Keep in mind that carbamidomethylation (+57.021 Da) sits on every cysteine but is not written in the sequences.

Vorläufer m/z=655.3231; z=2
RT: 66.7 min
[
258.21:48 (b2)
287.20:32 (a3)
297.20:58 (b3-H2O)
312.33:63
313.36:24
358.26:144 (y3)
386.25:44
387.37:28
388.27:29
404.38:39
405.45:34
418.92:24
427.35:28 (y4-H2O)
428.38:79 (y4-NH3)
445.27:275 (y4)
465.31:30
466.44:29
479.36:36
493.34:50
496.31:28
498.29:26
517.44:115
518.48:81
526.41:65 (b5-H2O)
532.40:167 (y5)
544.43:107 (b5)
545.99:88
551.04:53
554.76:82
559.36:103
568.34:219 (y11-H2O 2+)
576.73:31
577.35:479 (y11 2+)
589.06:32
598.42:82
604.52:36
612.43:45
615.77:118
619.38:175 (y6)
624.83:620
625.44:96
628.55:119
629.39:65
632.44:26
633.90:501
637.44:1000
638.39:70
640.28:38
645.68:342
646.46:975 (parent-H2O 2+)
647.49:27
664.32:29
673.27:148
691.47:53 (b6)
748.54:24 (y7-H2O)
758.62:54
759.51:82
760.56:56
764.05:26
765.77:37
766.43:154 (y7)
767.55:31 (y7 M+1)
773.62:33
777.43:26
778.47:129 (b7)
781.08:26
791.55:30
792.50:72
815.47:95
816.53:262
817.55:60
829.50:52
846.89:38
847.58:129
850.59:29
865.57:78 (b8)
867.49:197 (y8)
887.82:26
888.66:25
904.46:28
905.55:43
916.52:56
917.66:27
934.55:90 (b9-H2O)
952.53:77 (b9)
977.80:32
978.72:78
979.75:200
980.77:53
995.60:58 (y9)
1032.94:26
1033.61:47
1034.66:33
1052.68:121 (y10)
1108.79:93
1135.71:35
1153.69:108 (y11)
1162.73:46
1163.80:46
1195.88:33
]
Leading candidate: [Carbamyl]-LTGQTFSSSPNK
Match confidence: fairly confident, 85%
Runners-up: something unlisted, doubtful, 15%
Mods: carbamylation on the N-terminus
Elemental formula: C55H88N16O21
Calculated mass: 1308.6310 Da
Share of listed intensity explained: 38%
Backbone bonds with an ion: 9 of 11
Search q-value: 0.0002
Organism: Bacillus subtilis
Precursor neutral mass: 1308.632 Da
Stretches of unproven order: P10-K12

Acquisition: Material from Bacillus subtilis subsp. subtilis str. 168 was analysed. The sample: strain: 168 trp+; material: cells; extract: Lys-C digest; method: LTQ Orbitrap Elite, CID. Fragmented by CID. Fragment masses are of low resolution, good to about 0.5 m/z.